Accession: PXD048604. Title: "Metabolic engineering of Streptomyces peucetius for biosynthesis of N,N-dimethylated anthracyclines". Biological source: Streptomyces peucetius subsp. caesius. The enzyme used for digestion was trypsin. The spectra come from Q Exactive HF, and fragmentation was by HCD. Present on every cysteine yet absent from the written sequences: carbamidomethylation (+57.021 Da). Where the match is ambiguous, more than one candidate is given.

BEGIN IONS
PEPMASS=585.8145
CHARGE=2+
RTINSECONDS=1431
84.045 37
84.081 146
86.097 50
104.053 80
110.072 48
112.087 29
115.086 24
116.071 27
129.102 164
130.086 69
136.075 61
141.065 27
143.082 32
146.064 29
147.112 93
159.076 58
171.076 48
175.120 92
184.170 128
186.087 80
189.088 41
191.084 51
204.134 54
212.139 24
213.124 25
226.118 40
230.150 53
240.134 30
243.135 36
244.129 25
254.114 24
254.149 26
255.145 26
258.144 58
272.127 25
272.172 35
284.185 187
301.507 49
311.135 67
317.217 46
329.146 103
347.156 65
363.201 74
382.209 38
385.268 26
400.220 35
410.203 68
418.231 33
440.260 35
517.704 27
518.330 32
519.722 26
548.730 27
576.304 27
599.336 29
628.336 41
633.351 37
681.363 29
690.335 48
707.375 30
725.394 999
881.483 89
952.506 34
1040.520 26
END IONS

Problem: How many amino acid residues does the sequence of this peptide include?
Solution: Length: 12 residues.

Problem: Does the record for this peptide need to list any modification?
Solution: Modifications to report: none.

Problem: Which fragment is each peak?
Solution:
y1	175.12
y2	272.17
y4	440.26
y6	628.34
y7	725.39
y7 2+	363.20
y9	881.48
b2	189.09
b4	347.16
y2-NH3	255.15
b2-H2O	171.08
b3-H2O	272.13
b4-H2O	329.15
internal TG-H2O	141.07
internal TG	159.08
internal TGV-H2O	240.13
internal GVP	254.15
internal TGV	258.14
R-NH3 immonium	112.09

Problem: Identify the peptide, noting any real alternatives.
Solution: STTGVPSTPAPR
P(correct): 0.90

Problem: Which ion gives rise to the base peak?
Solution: m/z 725.394: y7, the last 7 residues (PSTPAPR), charge 1+.

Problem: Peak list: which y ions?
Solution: y1, y2, y4, y6, y7 and y9.